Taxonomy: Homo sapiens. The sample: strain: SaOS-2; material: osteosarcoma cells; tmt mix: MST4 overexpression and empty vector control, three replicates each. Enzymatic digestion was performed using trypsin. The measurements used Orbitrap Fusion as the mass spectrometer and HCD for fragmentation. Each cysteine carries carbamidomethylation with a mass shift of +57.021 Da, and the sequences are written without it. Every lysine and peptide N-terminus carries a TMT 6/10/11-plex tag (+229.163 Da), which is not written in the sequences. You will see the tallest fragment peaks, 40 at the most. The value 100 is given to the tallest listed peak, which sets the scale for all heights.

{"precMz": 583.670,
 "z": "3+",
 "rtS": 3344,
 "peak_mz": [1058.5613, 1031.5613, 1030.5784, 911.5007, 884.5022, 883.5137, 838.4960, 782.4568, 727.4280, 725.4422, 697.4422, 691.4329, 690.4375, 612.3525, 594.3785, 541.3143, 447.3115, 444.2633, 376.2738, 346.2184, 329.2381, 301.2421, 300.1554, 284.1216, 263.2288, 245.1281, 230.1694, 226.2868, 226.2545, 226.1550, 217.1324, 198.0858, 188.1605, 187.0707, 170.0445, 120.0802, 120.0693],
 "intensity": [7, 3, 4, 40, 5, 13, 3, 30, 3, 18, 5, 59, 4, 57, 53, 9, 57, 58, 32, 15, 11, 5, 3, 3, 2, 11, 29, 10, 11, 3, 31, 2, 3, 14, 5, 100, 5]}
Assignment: VDPALGEFPFAK, confident
Explained intensity: 90%
Interpreted peaks: 120.0802 = imm(F) | 187.0707 = int. GE | 217.1324 = int. FP-CO | 230.1694 = cleaved tag | 245.1281 = int. FP | 284.1216 = int. DPA | 300.1554 = int. LGE | 301.2421 = a1 | 329.2381 = b1 | 346.2184 = y4++ | 376.2738 = y1 | 444.2633 = b2 | 447.3115 = y2 | 541.3143 = b3 | 594.3785 = y3 | 612.3525 = b4 | 691.4329 = y4 | 697.4422 = a5 | 725.4422 = b5 | 782.4568 = b6 | 838.4960 = y5 | 911.5007 = b7 | 1030.5784 = a8 | 1058.5613 = b8